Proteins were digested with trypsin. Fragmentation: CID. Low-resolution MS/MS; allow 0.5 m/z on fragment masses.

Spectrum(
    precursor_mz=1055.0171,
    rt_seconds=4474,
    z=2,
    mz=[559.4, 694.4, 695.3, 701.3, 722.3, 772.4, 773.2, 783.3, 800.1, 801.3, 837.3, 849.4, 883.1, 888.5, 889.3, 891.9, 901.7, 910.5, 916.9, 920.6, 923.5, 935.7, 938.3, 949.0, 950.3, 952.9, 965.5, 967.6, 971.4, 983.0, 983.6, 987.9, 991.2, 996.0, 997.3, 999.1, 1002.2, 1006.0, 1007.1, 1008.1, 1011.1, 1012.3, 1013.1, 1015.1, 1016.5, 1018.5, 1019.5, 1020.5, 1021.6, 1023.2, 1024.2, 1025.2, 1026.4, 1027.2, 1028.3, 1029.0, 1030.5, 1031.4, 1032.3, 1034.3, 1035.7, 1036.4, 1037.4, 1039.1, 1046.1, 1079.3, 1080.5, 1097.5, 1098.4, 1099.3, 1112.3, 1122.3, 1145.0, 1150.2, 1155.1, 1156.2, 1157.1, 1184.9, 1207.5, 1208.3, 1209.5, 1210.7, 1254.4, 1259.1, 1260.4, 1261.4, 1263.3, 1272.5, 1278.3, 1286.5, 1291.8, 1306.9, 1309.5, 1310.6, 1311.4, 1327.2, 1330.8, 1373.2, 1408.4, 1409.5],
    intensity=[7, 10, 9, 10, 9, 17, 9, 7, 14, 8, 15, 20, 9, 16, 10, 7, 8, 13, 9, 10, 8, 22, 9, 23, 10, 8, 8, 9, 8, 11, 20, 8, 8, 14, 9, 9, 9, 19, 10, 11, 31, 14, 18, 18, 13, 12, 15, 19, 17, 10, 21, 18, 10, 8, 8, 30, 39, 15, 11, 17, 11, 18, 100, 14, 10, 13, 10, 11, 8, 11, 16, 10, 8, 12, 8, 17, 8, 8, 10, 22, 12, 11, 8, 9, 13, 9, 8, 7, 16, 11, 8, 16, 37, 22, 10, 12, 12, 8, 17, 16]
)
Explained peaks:
- y5, 559.4
- y6, 722.3
- y7, 837.3
- y8, 965.5
- y9, 1079.3
- y10, 1208.3
- y11, 1309.5
- y12, 1408.4
- b6, 701.3
- b7, 800.1
- b9, 1030.5
- b11, 1272.5
- b7-NH3, 783.3
- b11-H2O, 1254.4
- precursor-H2O++, 1046.1
- b9 iso1, 1031.4
- y10 iso1, 1209.5
- y11 iso1, 1310.6
- y12 iso1, 1409.5
Top candidate: YAVFGYVTENQDYLADLK [99%]
Calculated mass: 2108.0102 Da
Error: +4.5 ppm
Intensity explained: 21%
Bonds covered: 8 of 17
Observed mass: 2108.020 Da
Residues the ladder does not order: Y1-Y6, L14-K18